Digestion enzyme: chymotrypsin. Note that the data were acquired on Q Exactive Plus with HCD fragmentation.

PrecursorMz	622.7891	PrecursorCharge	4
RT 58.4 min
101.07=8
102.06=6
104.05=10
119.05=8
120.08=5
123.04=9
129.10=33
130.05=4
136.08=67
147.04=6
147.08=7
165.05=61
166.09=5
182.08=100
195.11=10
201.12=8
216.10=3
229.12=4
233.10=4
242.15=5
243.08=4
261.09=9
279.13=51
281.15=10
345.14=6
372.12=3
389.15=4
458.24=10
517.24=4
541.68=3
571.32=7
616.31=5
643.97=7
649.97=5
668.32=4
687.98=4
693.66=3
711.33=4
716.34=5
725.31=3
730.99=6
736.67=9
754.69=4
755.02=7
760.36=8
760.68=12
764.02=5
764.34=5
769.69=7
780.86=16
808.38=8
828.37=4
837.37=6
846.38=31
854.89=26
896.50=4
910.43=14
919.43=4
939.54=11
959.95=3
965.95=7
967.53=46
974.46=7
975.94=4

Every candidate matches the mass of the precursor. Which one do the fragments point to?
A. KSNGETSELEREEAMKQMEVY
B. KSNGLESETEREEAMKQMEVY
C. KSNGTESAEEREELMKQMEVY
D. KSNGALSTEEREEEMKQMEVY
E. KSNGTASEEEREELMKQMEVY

D, which is KSNGALSTEEREEEMKQMEVY. Match counts for b and y ions: 10 for A, 10 for B, 10 for C, 13 for D and 11 for E.

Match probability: 0.99
Interpreted peaks: [(182.08, "y1 +Y"), (281.15, "y2 +V"), (458.24, "b5"), (571.32, "b6 +L"), (716.34, "b13 2+"), (780.86, "b14 2+ +E"), (846.38, "b15 2+ +M"), (910.43, "b16 2+ +K"), (974.46, "b17 2+ +Q"), (649.97, "b17 3+"), (693.66, "b18 3+ +M"), (736.67, "b19 3+ +E"), (769.69, "b20 3+ +V"), (837.37, "b15-H2O 2+"), (965.95, "b17-NH3 2+"), (201.12, "int(LS)"), (229.12, "int(EV)"), (233.10, "int(EM-CO)"), (242.15, "int(GAL)"), (243.08, "int(EM-H2O)"), (261.09, "int(EM)"), (389.15, "int(QME)"), (517.24, "int(EMKQ)"), (101.07, "immonium Q"), (102.06, "immonium E"), (104.05, "immonium M"), (136.08, "immonium Y")]